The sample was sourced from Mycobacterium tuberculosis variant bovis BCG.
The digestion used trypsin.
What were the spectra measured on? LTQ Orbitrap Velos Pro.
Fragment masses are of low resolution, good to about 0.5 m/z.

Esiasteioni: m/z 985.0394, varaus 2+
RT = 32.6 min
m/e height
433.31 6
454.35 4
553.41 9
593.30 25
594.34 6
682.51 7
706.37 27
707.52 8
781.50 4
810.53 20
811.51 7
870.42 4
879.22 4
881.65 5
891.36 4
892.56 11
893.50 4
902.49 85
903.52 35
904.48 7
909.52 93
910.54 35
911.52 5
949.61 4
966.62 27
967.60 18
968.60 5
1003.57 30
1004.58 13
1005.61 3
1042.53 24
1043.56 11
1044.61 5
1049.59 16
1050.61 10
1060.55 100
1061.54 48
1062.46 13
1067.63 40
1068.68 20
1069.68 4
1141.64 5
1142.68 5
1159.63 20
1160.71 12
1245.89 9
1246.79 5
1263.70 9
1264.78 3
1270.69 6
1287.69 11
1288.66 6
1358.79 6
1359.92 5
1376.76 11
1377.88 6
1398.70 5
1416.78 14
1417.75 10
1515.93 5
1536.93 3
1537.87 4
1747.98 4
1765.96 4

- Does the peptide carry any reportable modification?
  Yes, the peptide is modified: carbamidomethylation on C14.

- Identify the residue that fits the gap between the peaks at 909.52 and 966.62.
  That is a gap of 57.10, so it matches glycine (G) (residue mass 57.02).

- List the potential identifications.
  {"VLQIVEQVGTPVIC[Carbamidomethyl]TQGK": "confident, 99%"}

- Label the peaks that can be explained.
  433.31 y4+
454.35 b4+
553.41 b5+
593.30 y5+
594.34 y5+ 13C
682.51 b6+
706.37 y6+
707.52 y6+ 13C
810.53 b7+
811.51 b7+ 13C
879.22 y16++
881.65 a8+
892.56 b8-NH3+
893.50 b8-NH3+ 13C
902.49 y8+
903.52 y8+ 13C
909.52 b8+
910.54 b8+ 13C
949.61 b9-NH3+
966.62 b9+
967.60 b9+ 13C
1003.57 y9+
1004.58 y9+ 13C
1042.53 y10-H2O+
1049.59 b10-H2O+
1060.55 y10+
1061.54 y10+ 13C
1067.63 b10+
1068.68 b10+ 13C
1141.64 y11-H2O+
1159.63 y11+
1160.71 y11+ 13C
1245.89 b12-H2O+
1263.70 b12+
1264.78 b12+ 13C
1270.69 y12-NH3+
1287.69 y12+
1288.66 y12+ 13C
1358.79 b13-H2O+
1376.76 b13+
1377.88 b13+ 13C
1398.70 y13-H2O+
1416.78 y13+
1417.75 y13+ 13C
1515.93 y14+
1536.93 b14+
1537.87 b14+ 13C
1747.98 b16-H2O+
1765.96 b16+